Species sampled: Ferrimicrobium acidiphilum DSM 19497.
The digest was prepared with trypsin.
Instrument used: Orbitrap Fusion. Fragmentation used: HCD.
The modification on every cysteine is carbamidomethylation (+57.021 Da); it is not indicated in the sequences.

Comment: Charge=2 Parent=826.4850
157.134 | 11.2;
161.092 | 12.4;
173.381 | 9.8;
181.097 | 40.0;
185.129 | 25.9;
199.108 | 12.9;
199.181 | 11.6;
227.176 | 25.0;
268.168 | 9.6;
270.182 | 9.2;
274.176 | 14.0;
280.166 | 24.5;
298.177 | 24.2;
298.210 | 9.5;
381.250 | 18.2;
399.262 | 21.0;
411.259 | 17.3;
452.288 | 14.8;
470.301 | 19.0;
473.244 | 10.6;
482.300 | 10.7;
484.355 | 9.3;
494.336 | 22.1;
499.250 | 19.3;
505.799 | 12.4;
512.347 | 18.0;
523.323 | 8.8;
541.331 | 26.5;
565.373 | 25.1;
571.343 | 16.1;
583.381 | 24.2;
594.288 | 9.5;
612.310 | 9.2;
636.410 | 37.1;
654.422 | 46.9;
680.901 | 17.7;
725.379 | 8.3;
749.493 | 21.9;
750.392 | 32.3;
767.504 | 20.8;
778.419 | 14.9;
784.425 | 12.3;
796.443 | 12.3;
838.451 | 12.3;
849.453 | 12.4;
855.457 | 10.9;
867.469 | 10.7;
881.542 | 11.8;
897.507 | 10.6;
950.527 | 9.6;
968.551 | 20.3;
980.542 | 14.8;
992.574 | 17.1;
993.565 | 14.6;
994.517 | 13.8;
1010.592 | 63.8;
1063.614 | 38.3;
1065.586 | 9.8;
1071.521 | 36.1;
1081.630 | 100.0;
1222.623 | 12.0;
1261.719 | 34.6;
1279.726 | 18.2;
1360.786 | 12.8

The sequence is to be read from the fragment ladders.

Precursor: m/z 826.4850; charge: 2+; neutral mass: 1650.955 Da.

We read the y series from the C-terminus, starting from water plus a proton (19.018):
y2 161.092: +142.074 = a gap consistent with A + A
y3 274.176: +113.084 = L/I
y ion 571.343: +297.167 = a stretch that the mass alone does not identify
Interval from the last y ion to the full peptide (MH+): 1080.62 = a stretch that the mass alone does not identify

b series, reading in from the N-terminus, initial value a proton (1.007):
b2 227.176: +226.169 = a gap consistent with L/I + L/I
b3 298.210: +71.034 = A
b4 399.262: +101.052 = T
b5 512.347: +113.085 = L/I
b6 583.381: +71.034 = A
b7 654.422: +71.041 = A
b8 767.504: +113.082 = L/I
b9 881.542: +114.038 = N
b10 1010.592: +129.050 = E
b11 1081.630: +71.038 = A
b13 1279.726: +198.096 = a gap consistent with P + T

b 1279.726 plus y 274.176 differs from the neutral mass plus two protons by 99.07 = V

These steps get as far as <gap 226.169>ATLAALNEA<gap 198.096>VL<gap 142.074>, leaving the gaps open. Any L could be I.

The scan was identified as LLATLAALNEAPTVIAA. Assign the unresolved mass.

Gap 226.169 -> LL (226.168)
Gap 198.096 -> PT (198.100)
Gap 142.074 -> AA (142.074)
Total: 1650.956 Da calculated, 1650.955 Da from the precursor.

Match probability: 0.99
Matched peaks: 1081.63 (b11) | 1010.59 (b10) | 654.42 (b7) | 181.10 (internal PT-H2O) | 1063.61 (b11-H2O) | 636.41 (b7-H2O) | 1261.72 (b13-H2O) | 185.13 (internal LA) | 565.37 (b6-H2O) | 227.18 (b2) | 280.17 (internal PTV-H2O) | 298.18 (internal PTV) | 583.38 (b6) | 494.34 (b5-H2O) | 749.49 (b8-H2O) | 399.26 (b4) | 767.50 (b8) | 1279.73 (b13) | 381.25 (b4-H2O) | 512.35 (b5) | 411.26 (internal PTVI) | 992.57 (b10-H2O) | 571.34 (y6) | 980.54 (y10-H2O) | 993.57 (b10-NH3) | 274.18 (y3) | 199.11 (internal PT) | 1360.79 (b14-H2O) | 161.09 (y2) | 881.54 (b9) | 199.18 (a2) | 157.13 (internal LA-CO) | 867.47 (y9-H2O) | 482.30 (internal PTVIA) | 298.21 (b3)